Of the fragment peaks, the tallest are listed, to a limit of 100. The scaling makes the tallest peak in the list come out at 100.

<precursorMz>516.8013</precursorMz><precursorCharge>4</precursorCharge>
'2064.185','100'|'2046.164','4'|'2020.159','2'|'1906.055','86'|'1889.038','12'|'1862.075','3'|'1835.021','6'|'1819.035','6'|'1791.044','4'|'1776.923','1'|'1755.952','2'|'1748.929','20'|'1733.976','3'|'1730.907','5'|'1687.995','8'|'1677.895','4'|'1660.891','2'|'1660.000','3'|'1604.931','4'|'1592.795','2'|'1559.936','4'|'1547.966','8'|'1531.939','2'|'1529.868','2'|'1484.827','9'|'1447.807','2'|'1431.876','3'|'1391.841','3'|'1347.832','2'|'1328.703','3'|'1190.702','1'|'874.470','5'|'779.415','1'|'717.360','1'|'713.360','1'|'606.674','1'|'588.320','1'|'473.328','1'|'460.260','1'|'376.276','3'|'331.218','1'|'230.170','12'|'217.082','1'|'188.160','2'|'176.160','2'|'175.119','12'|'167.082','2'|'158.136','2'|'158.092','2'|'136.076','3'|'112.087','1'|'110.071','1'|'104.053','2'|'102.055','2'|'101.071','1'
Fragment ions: 175.12: y1 +R, 1347.83: y7, 1604.93: y10 +GAE, 1733.98: y11 +E, 331.22: b1 +[TMT6plex]-T, 460.26: b2 +E, 588.32: b4 +GA, 717.36: b5 +E, 1431.88: b7 +K[TMT6plex]K[TMT6plex], 1559.94: b8 +Q, 1688.00: b9 +Q, 1819.04: b10 +M, 158.09: y1-NH3, 1531.94: a8, 1660.00: a9, 1791.04: a10, 2064.19: prec, 101.07: imm. Q, 102.06: imm. E, 104.05: imm. M, 112.09: imm. R-NH3, 230.17: whole tag
Matches:
1) [TMT6plex]-TEGAEK[TMT6plex]K[TMT6plex]QQMAR, probability 90%
Modified residues: a TMT 6/10/11-plex tag on the N-terminus, a TMT 6/10/11-plex tag on K6 and a TMT 6/10/11-plex tag on K7
Monoisotopic mass: 2063.1766 Da
Precursor mass error: -0.2 ppm
Matched intensity: 47%
Cleavages seen: 9 of 11
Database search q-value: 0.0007
Organism: Homo sapiens
Precursor neutral mass: 2063.176 Da

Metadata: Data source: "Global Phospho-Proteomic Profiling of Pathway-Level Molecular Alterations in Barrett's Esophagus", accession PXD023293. In terms of species, the sample is from Homo sapiens. The sample: material: esophageal biopsy; multiplexed: Barrett's esophagus, paired adjacent normal and non-Barrett's control biopsies. Cleavage enzyme: trypsin. MS/MS acquired on Q Exactive HF-X. Multiply charged fragments may be listed at their singly charged m/z, since the data were charge-deconvoluted.